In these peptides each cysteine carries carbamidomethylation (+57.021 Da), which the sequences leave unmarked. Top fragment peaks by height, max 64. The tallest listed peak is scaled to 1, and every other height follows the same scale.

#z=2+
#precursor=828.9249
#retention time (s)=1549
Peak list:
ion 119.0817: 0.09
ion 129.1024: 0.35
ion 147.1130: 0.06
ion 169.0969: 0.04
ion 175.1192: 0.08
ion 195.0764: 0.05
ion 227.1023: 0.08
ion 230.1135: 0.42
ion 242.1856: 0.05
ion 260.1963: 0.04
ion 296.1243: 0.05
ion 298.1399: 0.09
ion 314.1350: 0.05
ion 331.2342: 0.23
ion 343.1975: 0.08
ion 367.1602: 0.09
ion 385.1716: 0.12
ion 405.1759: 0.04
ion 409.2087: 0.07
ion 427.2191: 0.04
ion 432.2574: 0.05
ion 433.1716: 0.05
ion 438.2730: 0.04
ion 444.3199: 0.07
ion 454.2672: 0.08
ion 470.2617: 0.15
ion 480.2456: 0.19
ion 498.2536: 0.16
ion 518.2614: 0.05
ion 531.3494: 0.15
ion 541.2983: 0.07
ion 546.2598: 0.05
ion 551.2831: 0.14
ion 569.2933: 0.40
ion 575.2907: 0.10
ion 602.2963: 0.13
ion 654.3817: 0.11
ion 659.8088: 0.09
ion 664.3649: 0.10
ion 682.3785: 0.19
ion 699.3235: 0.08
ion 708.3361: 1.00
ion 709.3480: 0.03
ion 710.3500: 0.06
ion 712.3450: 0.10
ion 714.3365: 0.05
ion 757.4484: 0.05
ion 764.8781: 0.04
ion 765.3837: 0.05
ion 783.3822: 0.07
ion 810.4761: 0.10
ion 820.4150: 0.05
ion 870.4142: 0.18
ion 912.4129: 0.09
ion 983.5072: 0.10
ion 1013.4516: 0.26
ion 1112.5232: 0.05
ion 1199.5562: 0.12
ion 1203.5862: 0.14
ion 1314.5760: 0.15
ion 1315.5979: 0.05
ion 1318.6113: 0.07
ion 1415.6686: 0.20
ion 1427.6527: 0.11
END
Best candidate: KLPDGYLSAHANQSR (99%)
Mods: none
Molecular formula: C71H113N23O23
Theoretical neutral mass: 1655.8380 Da
Share of listed intensity explained: 35%
Bond coverage: 10 of 14
From protein: Dipeptidase (MXAN_6589, Q1CY13)
Position in protein: 190-204
Species: Myxococcus xanthus
Neutral mass: 1655.835 Da
Assigned peaks:
y1+: 175.1192
y5+: 575.2907
y6+: 712.3450
y7+: 783.3822
y8+: 870.4142
y9+: 983.5072
y11+: 1203.5862
y11++: 602.2963
y12+: 1318.6113
y12++: 659.8088
y13+: 1415.6686
y13++: 708.3361
y14++: 764.8781
b2+: 242.1856
b4+: 454.2672
y7-H2O+: 765.3837
y13-H2O++: 699.3235
precursor-NH3++: 820.4150
int PDGY: 433.1716
Another precursor seems to contribute: TQIDSVTSDYDREK/2 at m/z 828.89, with y1+ 147.1130, b2+ 230.1135, b3+ 343.1975, y3+ 432.2574, y5+ 710.3500, y8+ 1013.4516, y9+ 1112.5232, y10+ 1199.5562, y11+ 1314.5760

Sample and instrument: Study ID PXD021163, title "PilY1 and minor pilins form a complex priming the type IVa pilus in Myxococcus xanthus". The sample derives from Myxococcus xanthus DK 1622. The digesting enzyme was trypsin. The peptides were measured on Q Exactive.